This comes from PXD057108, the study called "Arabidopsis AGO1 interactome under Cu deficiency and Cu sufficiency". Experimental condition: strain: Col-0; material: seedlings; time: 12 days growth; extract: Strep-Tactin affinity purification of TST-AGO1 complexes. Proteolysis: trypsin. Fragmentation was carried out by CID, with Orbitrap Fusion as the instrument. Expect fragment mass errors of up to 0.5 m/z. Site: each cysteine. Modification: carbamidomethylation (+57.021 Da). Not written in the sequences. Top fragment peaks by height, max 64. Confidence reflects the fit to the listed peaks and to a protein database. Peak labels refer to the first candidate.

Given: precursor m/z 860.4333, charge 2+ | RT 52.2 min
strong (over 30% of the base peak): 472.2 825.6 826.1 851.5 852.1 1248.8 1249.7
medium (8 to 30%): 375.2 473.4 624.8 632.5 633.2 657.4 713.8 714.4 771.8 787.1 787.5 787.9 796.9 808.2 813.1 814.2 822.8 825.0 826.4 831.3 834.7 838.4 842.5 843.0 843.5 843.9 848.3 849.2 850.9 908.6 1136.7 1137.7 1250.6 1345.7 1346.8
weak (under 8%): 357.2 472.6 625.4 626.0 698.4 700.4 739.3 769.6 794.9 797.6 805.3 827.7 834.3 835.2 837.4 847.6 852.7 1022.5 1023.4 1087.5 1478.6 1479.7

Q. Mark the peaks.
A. 375.2 (y3 +SIR), 837.4 (y7), 908.6 (y8 +A), 1022.5 (y9 +N), 1248.8 (y11 +PE), 624.8 (y11++), 1478.6 (y13 +DD), 472.2 (b4), 698.4 (b6 +PE), 787.5 (y14-H2O++), 1345.7 (b12 or y12-H2O), 851.5 (p-H2O++), 1479.7 (y13 M+1)

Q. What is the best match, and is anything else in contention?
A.
1. KLDDPENASFLDSIR	very strong

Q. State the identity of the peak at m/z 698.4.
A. The peak at m/z 698.4 is the ion b6, which here means the first 6 residues (KLDDPE), charge 1+.

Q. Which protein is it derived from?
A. Plant UBX domain-containing protein 3 (PUX3, Q9SUG6), residues 134 to 148; number of other genes with the same peptide: 3.

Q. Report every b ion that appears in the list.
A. b4 and b6.